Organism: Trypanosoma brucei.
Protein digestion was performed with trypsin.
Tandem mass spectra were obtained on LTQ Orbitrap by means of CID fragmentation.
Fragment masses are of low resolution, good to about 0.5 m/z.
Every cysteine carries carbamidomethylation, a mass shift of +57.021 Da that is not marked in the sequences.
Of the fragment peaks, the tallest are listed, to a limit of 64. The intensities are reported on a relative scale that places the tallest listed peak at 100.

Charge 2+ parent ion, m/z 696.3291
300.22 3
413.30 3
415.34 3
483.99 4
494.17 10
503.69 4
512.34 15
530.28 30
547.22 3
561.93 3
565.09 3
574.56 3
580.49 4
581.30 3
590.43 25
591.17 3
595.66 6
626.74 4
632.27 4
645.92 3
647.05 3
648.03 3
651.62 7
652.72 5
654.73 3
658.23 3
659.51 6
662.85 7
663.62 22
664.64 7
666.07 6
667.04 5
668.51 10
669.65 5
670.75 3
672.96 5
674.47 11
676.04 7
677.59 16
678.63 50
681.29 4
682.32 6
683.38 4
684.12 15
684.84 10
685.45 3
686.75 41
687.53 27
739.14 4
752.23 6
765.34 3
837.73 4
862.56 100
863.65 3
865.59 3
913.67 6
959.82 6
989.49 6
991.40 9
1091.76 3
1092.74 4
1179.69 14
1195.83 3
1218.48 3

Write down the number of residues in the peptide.
Residue count: 12.

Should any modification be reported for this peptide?
No, nothing to report.

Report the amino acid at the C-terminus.
That is arginine (R).

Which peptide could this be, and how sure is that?
LVSTEPCTAEER - near certain

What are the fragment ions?
862.56  y7
530.28  b5
590.43  y10++
512.34  b5-H2O
1179.69  y10
991.40  y8
1092.74  y9
863.65  y7 isotope
415.34  y3-H2O
300.22  b3
765.34  y6

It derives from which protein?
Aminopeptidase (Tb03.48K5.390, Q582Q6), residues 634 to 645.

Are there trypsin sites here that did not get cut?
No missed cleavages.

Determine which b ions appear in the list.
b3 and b5.

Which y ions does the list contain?
y6, y7, y8, y9 and y10.